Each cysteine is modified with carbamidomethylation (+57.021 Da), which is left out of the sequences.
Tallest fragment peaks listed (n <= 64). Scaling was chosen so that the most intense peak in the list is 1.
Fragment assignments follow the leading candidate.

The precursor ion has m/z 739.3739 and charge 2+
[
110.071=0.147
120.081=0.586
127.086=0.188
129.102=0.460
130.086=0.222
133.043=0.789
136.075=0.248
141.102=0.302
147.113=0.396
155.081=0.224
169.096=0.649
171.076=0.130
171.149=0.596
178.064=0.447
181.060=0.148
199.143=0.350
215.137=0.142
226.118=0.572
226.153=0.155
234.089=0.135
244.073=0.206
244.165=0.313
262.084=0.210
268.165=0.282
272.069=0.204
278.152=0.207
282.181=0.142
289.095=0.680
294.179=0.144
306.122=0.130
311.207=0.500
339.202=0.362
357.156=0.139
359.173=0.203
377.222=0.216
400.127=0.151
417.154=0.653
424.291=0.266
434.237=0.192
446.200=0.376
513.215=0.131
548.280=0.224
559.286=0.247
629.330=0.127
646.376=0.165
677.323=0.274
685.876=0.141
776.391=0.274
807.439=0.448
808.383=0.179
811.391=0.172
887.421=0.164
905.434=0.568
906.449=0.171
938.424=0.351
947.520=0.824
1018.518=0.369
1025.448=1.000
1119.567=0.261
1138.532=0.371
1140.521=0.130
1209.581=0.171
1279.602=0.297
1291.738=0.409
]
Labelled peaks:
147.113,y1
434.237,y3
548.280,y4
677.323,y5
776.391,y6
905.434,y7
1018.518,y8
1119.567,y9
1279.602,y10
199.143,b2
359.173,b3
129.102,y1-H2O
130.086,y1-NH3
887.421,y7-H2O
171.149,a2
133.043,immonium C(cam)
Likeliest peptide: VVCTIEVENWTK (0.99)
Modifications: only the fixed ones
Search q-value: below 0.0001
Order taken from the database: W10-T11

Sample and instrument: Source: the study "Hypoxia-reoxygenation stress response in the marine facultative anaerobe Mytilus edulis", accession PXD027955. The biological source of the sample is Mytilus edulis. The sample: material: digestive gland mitochondria; extract: phosphoprotein enrichment; treatment: hypoxia-reoxygenation (10 min anoxia, 15 min reoxygenation). The protein sample was treated with trypsin for digestion. The instrument was Q Exactive.